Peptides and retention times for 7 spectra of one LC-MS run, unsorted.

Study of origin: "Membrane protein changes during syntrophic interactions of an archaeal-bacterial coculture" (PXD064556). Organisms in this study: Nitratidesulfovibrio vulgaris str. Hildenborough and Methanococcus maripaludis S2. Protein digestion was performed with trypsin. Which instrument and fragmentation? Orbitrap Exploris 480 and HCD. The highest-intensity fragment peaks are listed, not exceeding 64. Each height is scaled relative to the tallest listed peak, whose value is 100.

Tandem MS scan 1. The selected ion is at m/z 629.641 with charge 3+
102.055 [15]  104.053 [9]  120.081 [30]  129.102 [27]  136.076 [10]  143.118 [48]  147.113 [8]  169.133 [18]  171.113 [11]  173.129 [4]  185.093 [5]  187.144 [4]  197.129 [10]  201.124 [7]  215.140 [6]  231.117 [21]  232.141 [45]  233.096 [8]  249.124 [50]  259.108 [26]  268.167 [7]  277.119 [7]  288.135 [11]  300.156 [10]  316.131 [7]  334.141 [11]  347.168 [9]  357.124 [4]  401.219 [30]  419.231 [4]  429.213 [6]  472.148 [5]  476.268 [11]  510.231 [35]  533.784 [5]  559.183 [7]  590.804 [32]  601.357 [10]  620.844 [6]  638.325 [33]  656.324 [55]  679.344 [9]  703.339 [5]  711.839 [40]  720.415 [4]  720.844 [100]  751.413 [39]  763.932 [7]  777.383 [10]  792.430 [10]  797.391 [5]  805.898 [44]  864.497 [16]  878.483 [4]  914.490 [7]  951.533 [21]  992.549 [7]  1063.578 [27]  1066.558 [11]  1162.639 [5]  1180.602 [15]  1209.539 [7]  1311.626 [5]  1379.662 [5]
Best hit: EFGIEMNDSILKYDGR
Chance of being right: 99%
Identified fragments:
102.055  a1
104.053  imm(M)
120.081  imm(F)
136.076  imm(Y)
143.118  int(GI-CO)
171.113  int(GI)
173.129  int(SI-CO)
201.124  int(SI)
232.141  y2
249.124  a2
259.108  b2-H2O
277.119  b2
300.156  int(GIE)
316.131  b3-H2O
334.141  b3
347.168  y3
429.213  b4-H2O
476.268  y8(2+)
510.231  y4
533.784  y9(2+)
590.804  y10(2+)
638.325  y5
656.324  y11(2+)
711.839  y12-H2O(2+)
720.844  y12(2+)
751.413  y6
777.383  y13(2+)
797.391  y14-NH3(2+)
805.898  y14(2+)
864.497  y7
951.533  y8
1066.558  y9
1180.602  y10
1311.626  y11
Retention time: 33.3 min

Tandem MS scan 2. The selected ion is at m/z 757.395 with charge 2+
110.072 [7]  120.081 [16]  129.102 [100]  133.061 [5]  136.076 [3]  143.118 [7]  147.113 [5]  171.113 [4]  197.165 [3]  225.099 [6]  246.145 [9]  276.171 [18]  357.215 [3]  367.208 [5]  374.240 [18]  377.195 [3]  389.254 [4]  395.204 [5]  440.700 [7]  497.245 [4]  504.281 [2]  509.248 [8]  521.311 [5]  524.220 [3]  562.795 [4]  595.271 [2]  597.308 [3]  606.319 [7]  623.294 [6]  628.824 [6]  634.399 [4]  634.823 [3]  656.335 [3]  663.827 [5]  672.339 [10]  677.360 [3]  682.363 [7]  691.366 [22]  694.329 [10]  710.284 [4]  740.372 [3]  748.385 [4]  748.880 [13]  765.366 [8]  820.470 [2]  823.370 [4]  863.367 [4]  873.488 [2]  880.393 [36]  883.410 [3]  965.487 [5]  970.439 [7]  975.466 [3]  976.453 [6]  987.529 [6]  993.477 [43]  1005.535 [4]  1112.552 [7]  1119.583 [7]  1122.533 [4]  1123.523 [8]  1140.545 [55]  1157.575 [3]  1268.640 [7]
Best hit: AVSHNNAADLFKIN
Chance of being right: 99%
Identified fragments:
110.072  imm(H)
120.081  imm(F)
133.061  y1
143.118  a2
171.113  b2
225.099  int(SH)
246.145  y2
276.171  int(FK)
357.215  y3-NH3
367.208  a4
374.240  y3
377.195  b4-H2O
389.254  int(LFK)
395.204  b4
440.700  b9(2+)
497.245  b10(2+)
504.281  y4-NH3
509.248  b5
521.311  y4
623.294  b6
628.824  y11(2+)
634.399  y5
634.823  b12(2+)
663.827  y12-NH3(2+)
672.339  y12(2+)
682.363  b13-H2O(2+)
691.366  b13(2+)
694.329  b7
748.385  parent-H2O(2+)
748.880  parent-NH3(2+)
765.366  b8
863.367  b9-NH3
873.488  y8-H2O
880.393  b9
965.487  a10
975.466  b10-H2O
976.453  b10-NH3
987.529  y9-H2O
993.477  b10
1005.535  y9
1112.552  a11
1119.583  y10
1122.533  b11-H2O
1123.523  b11-NH3
1140.545  b11
1268.640  b12
Retention time: 25.5 min

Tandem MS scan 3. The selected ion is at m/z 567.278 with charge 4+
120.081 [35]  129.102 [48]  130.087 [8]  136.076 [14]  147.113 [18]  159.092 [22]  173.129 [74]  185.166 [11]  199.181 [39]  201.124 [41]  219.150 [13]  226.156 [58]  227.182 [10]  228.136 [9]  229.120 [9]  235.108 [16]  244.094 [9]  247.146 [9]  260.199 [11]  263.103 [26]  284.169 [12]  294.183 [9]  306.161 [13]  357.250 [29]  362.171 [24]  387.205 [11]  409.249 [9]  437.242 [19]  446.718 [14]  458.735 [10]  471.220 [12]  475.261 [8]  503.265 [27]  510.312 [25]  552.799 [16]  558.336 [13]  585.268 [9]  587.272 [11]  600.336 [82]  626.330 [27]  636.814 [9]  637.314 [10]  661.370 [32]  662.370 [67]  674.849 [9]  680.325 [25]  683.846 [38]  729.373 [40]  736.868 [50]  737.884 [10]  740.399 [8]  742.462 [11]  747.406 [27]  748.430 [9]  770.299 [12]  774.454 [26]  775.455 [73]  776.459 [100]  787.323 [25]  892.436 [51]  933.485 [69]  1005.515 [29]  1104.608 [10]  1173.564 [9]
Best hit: LNNENSDIDFVIYGMEKHK
Chance of being right: 99%
Identified fragments:
120.081  imm(F)
129.102  y1-H2O
130.087  y1-NH3
136.076  imm(Y)
147.113  y1
228.136  b2
284.169  y2
362.171  int(DFV)
446.718  y7(2+)
471.220  b4
503.265  y8(2+)
552.799  y9(2+)
585.268  b5
626.330  y10(2+)
674.849  y11-H2O(2+)
680.325  y17(3+)
683.846  y11(2+)
729.373  y6
740.399  y12(2+)
770.299  b7-NH3
787.323  b7
892.436  y7
1005.515  y8
Probably co-isolated: TVWFPQDLK/2 at m/z 567.31, with b2 201.124, y2 260.199, b3 387.205, y5 600.336, y6 747.406, y7 933.485
Retention time: 32.1 min

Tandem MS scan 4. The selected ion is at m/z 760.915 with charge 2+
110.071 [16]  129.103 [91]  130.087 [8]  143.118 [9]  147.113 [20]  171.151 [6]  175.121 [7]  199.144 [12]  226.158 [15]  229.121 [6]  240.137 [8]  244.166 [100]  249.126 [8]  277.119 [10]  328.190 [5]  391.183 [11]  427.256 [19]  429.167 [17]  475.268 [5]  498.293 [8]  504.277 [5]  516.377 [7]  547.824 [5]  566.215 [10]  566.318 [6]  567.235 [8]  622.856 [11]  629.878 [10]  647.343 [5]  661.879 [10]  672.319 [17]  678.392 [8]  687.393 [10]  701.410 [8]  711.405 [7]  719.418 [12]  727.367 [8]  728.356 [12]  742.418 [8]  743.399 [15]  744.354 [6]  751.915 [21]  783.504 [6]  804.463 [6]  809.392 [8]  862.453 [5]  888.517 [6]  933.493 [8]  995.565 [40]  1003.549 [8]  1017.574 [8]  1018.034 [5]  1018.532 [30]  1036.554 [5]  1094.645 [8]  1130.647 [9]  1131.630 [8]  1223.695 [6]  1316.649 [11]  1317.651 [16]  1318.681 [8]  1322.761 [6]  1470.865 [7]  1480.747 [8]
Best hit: EFLKEKLEIKDE
Chance of being right: 99%
Identified fragments:
249.126  a2
277.119  b2
391.183  y3
566.318  y9(2+)
622.856  y10(2+)
629.878  b10(2+)
647.343  b5
678.392  b11-H2O(2+)
687.393  b11(2+)
751.915  parent-H2O(2+)
888.517  b7
1003.549  y8
1017.574  b8
1130.647  b9
1131.630  y9
Retention time: 20.7 min

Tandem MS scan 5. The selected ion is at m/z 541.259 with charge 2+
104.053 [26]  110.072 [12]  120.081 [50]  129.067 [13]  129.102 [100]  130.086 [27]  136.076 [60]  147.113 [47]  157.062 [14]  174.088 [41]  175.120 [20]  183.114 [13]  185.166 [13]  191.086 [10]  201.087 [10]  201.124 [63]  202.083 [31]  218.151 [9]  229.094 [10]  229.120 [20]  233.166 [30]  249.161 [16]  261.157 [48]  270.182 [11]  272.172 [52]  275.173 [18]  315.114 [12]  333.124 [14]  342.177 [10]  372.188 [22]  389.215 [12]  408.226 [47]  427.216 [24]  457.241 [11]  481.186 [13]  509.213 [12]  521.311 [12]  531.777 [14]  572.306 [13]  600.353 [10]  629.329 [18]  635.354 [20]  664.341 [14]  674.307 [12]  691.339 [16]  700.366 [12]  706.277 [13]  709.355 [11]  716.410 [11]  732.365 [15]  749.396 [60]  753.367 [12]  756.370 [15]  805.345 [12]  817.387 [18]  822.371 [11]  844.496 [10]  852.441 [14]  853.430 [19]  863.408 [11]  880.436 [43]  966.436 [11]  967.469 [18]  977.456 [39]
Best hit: NSMNNIFNK
Chance of being right: 99%
Identified fragments:
104.053  imm(M)
120.081  imm(F)
129.102  y1-H2O
130.086  y1-NH3
147.113  y1
174.088  a2
202.083  b2
261.157  y2
315.114  b3-H2O
333.124  b3
342.177  int(NNI)
408.226  y3
521.311  y4
635.354  y5
732.365  y6-NH3
749.396  y6
863.408  y7-NH3
880.436  y7
967.469  y8
Retention time: 21.9 min

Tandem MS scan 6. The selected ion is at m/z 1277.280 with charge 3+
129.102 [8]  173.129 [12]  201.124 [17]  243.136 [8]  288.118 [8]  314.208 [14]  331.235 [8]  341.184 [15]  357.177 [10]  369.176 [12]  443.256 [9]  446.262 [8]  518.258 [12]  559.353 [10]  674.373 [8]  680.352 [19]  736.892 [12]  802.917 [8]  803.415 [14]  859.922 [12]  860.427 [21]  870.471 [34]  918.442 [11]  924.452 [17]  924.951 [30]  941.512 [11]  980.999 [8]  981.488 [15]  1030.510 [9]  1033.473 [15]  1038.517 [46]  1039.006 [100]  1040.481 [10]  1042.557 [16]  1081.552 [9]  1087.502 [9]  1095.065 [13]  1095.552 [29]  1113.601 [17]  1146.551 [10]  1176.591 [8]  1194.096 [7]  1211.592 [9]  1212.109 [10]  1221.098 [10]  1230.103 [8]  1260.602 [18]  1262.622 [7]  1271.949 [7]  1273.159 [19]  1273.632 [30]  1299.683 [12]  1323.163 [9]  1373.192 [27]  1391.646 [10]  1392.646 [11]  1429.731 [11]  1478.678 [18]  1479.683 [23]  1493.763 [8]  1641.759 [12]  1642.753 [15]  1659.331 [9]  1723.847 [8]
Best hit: SLLENPDKPVHEIMDELDIYSMNLDDEDLDLAK
Chance of being right: 99%
Identified fragments:
129.102  y1-H2O
173.129  a2
201.124  b2
314.208  b3
331.235  y3
341.184  int(PDK)
357.177  int(LEN)
443.256  b4
446.262  y4
559.353  y5
674.373  y6
680.352  b12(2+)
736.892  b13(2+)
803.415  y7
859.922  b15(2+)
860.427  b15(2+)+i
918.442  y8
924.452  b16(2+)
924.951  b16(2+)+i
980.999  b17(2+)
1033.473  y9
1038.517  b18(2+)
1095.065  b19(2+)
1146.551  y10
1176.591  b20(2+)
1211.592  b21-NH3(2+)
1260.602  y11
1391.646  y12
1392.646  y12+i
1478.678  y13
1479.683  y13+i
1641.759  y14
1642.753  y14+i
Probably co-isolated: EGTVEDGSAQITVSASAESDEIKDLWATAPAAIAGQDK/3 at m/z 1277.95, with b3 288.118, y5 518.258, y9 870.471, y10 941.512, y11 1042.557, b11 1087.502, y12 1113.601, y13 1299.683
Retention time: 48.4 min

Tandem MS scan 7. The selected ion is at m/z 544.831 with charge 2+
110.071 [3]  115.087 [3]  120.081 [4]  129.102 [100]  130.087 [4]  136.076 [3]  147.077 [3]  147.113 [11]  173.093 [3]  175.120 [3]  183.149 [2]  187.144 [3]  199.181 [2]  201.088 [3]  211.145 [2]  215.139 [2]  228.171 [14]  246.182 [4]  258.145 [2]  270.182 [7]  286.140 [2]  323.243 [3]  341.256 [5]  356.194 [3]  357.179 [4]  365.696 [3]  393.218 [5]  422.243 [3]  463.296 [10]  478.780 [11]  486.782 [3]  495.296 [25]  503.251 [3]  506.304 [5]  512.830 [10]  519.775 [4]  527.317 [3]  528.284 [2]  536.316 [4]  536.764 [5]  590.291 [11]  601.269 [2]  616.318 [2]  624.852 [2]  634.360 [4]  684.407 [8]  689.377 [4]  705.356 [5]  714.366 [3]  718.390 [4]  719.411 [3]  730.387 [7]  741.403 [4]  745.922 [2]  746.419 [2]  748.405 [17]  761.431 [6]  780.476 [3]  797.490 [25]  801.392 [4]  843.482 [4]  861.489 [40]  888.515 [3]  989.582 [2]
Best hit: VKLNQLM(ox)VK
Chance of being right: 99%
Identified fragments:
129.102  y1-H2O
130.087  y1-NH3
147.113  y1
211.145  b2-NH3
228.171  b2
246.182  y2
323.243  b3-H2O
341.256  b3
356.194  int(LNQ)
393.218  y3
422.243  b7(2+)
463.296  y8-CH4SO(2+)
486.782  y8-NH3(2+)
495.296  y8(2+)
506.304  y4
512.830  parent-CH4SO(2+)
536.316  parent-NH3(2+)
634.360  y5
684.407  y6-CH4SO
748.405  y6
797.490  y7-CH4SO
843.482  b7
861.489  y7
989.582  y8
Retention time: 15.9 min